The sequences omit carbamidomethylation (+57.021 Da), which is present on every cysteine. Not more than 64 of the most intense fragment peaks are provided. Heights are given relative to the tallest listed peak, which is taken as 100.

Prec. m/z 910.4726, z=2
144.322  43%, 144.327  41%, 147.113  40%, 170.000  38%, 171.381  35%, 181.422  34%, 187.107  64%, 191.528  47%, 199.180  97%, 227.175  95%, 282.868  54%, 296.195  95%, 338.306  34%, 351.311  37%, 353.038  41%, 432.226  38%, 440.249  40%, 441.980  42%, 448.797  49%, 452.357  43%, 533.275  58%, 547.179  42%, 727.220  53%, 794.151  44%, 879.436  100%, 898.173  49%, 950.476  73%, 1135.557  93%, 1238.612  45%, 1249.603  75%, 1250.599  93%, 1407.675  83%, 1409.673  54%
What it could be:
- ILSVSANGQAAQFTMGPK [99%]
Molecular formula: C79H130N22O25S; Mass error: +0.5 ppm; Matched intensity: 54%; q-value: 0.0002; Precursor neutral mass: 1818.931 Da; Stretches of unproven order: S3-V4, S5-A6, G8-Q9, A11-F13, M15-P17
Peak assignments:
879.436 y8+
199.180 a2+
227.175 b2+
296.195 b3-H2O+
1135.557 y11+
1250.599 y12+ M+1
1407.675 y14+
1249.603 y12+
950.476 y9+
187.107 SV internal
533.275 y5+
147.113 y1+
432.226 y4+

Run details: The sample is from Sparus aurata. The sample: material: skin mucus; treatment: hypoxia. Digestion: trypsin. Mass spectrometer used: Q Exactive.